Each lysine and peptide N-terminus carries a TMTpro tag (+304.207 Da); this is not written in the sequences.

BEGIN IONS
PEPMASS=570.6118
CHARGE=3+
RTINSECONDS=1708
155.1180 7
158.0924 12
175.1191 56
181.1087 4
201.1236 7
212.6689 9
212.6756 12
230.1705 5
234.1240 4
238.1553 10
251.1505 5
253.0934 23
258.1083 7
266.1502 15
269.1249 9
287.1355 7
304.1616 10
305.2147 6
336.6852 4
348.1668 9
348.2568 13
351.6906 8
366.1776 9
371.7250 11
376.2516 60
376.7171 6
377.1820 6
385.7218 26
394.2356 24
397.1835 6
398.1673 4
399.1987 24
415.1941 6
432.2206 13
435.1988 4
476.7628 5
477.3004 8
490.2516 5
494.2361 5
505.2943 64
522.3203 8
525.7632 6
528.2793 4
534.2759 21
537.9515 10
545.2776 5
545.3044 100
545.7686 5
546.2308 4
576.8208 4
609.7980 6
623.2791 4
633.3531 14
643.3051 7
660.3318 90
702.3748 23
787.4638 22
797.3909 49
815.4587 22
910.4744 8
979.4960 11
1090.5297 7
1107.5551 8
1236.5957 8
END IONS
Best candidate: AEQS(+79.97)LHDLQER
How sure: confident
Mods: phosphorylation on S4
Molecular formula: C62[13C]7H114N19[15N]2O27P
Calculated mass: 1708.8106 Da
Bond coverage: 10 of 10
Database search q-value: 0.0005
Precursor neutral mass: 1708.814 Da
Stretches of unproven order: none
Matched peaks:
158.0924	y1-NH3
175.1191	y1
251.1505	internal-LH
253.0934	internal-HD
258.1083	internal-EQ
287.1355	y2-NH3
304.1616	y2
305.2147	cleaved tag
348.2568	a1
366.1776	internal-LHD
376.2516	b1
399.1987	y6^2+
415.1941	y3-NH3
432.2206	y3
476.7628	b6-H3PO4^2+
477.3004	a2
490.2516	y8-H3PO4^2+
494.2361	internal-HDLQ
505.2943	b2
528.2793	y4-NH3
534.2759	b7-H3PO4^2+
537.9515	prec-H3PO4^3+
545.3044	y4
633.3531	b3
643.3051	y5-NH3
660.3318	y5
702.3748	b4-H3PO4
797.3909	y6
815.4587	b5-H3PO4
910.4744	y7
979.4960	y8-H3PO4
1107.5551	y9-H3PO4
1236.5957	y10-H3PO4

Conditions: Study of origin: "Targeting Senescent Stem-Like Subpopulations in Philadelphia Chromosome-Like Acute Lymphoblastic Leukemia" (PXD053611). The material is from Mus musculus. Experimental condition: run type: fraction series; material: leukemia cells from xenograft; health: CRLF2-rearranged Ph-like B-cell acute lymphoblastic leukemia; treatment: ruxolitinib in vivo; extract: TiO2 phosphopeptide enrichment; mixed channels: ruxolitinib 0, 3, 7, 28, 56 days in two xenograft models; fraction: 9. The protein sample was treated with trypsin for digestion. Instrument: Q Exactive HF, HCD.